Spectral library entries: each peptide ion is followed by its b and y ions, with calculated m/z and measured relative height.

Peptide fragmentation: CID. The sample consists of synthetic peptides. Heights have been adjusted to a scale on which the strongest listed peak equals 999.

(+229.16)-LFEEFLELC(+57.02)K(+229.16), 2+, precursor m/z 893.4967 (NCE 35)
pico m/z 1443.739, int. 599 y9;
pico m/z 1410.718, int. 270 b9;
pico m/z 1296.671, int. 420 y8;
pico m/z 1250.687, int. 460 b8;
pico m/z 1167.628, int. 440 y7;
pico m/z 1137.603, int. 909 b7;
pico m/z 1038.586, int. 649 y6;
pico m/z 1008.560, int. 599 b6;
pico m/z 895.476, int. 140 b5;
pico m/z 778.433, int. 709 y4;
pico m/z 748.408, int. 999 b4;
pico m/z 722.373, int. 10 y9++;
pico m/z 649.390, int. 929 y3;
pico m/z 648.839, int. 70 y8++;
pico m/z 619.365, int. 579 b3;
pico m/z 584.318, int. 10 y7++;
pico m/z 536.306, int. 609 y2;
pico m/z 519.796, int. 20 y6++;
pico m/z 490.323, int. 310 b2;
pico m/z 376.276, int. 330 y1;
pico m/z 343.254, int. 300 b1

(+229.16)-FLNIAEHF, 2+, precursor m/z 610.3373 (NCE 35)
pico m/z 917.529, int. 999 b6;
pico m/z 843.436, int. 10 y7;
pico m/z 788.487, int. 250 b5;
pico m/z 730.352, int. 10 y6;
pico m/z 717.450, int. 160 b4;
pico m/z 604.366, int. 50 b3;
pico m/z 527.798, int. 989 b7++;
pico m/z 503.225, int. 40 y4;
pico m/z 490.323, int. 30 b2;
pico m/z 432.188, int. 40 y3;
pico m/z 377.239, int. 20 b1;
pico m/z 303.145, int. 240 y2

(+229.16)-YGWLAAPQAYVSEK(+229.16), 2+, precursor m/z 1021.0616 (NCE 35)
pico m/z 1665.847, int. 80 b13;
pico m/z 1648.890, int. 50 y13;
pico m/z 1591.868, int. 30 y12;
pico m/z 1536.805, int. 60 b12;
pico m/z 1449.773, int. 120 b11;
pico m/z 1405.789, int. 150 y11;
pico m/z 1350.704, int. 80 b10;
pico m/z 1292.705, int. 340 y10;
pico m/z 1221.668, int. 280 y9;
pico m/z 1187.641, int. 60 b9;
pico m/z 1150.631, int. 999 y8;
pico m/z 1116.604, int. 60 b8;
pico m/z 1053.578, int. 20 y7;
pico m/z 988.545, int. 939 b7;
pico m/z 925.519, int. 120 y6;
pico m/z 891.493, int. 769 b6;
pico m/z 854.482, int. 160 y5;
pico m/z 824.948, int. 20 y13++;
pico m/z 820.456, int. 529 b5;
pico m/z 796.438, int. 20 y12++;
pico m/z 749.418, int. 330 b4;
pico m/z 703.398, int. 30 y11++;
pico m/z 691.419, int. 100 y4;
pico m/z 636.334, int. 220 b3;
pico m/z 611.337, int. 10 y9++;
pico m/z 592.350, int. 140 y3;
pico m/z 575.819, int. 20 y8++;
pico m/z 505.318, int. 60 y2;
pico m/z 450.255, int. 60 b2;
pico m/z 393.234, int. 40 b1;
pico m/z 376.276, int. 170 y1

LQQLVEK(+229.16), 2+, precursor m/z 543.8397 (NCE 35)
pico m/z 845.529, int. 310 y5;
pico m/z 717.471, int. 180 y4;
pico m/z 711.404, int. 210 b6;
pico m/z 604.387, int. 420 y3;
pico m/z 582.361, int. 579 b5;
pico m/z 505.318, int. 999 y2;
pico m/z 487.298, int. 60 y6++;
pico m/z 483.293, int. 280 b4;
pico m/z 423.268, int. 280 y5++;
pico m/z 376.276, int. 450 y1;
pico m/z 370.208, int. 150 b3;
pico m/z 359.239, int. 20 y4++;
pico m/z 242.150, int. 160 b2

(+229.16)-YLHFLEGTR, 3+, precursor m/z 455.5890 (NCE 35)
pico m/z 790.445, int. 30 b4;
pico m/z 722.383, int. 470 y6;
pico m/z 643.377, int. 549 b3;
pico m/z 595.824, int. 10 b8++;
pico m/z 575.315, int. 829 y5;
pico m/z 545.300, int. 20 b7++;
pico m/z 516.789, int. 250 b6++;
pico m/z 506.318, int. 549 b2;
pico m/z 462.231, int. 450 y4;
pico m/z 430.225, int. 70 y7++;
pico m/z 395.726, int. 759 b4++;
pico m/z 393.234, int. 40 b1;
pico m/z 361.695, int. 100 y6++;
pico m/z 333.188, int. 300 y3;
pico m/z 322.192, int. 999 b3++;
pico m/z 175.119, int. 40 y1

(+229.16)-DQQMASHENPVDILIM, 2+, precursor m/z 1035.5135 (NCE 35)
pico m/z 1466.690, int. 10 b11;
pico m/z 1270.568, int. 110 b9;
pico m/z 1156.525, int. 50 b8;
pico m/z 960.988, int. 480 b15++;
pico m/z 904.446, int. 999 b14++;
pico m/z 890.424, int. 80 b6;
pico m/z 847.904, int. 769 b13++;
pico m/z 803.392, int. 30 b5;
pico m/z 800.459, int. 30 y7;
pico m/z 791.362, int. 739 b12++;
pico m/z 733.848, int. 70 b11++;
pico m/z 732.355, int. 20 b4;
pico m/z 684.314, int. 30 b10++;
pico m/z 635.788, int. 110 b9++;
pico m/z 578.766, int. 20 b8++;
pico m/z 345.197, int. 20 b1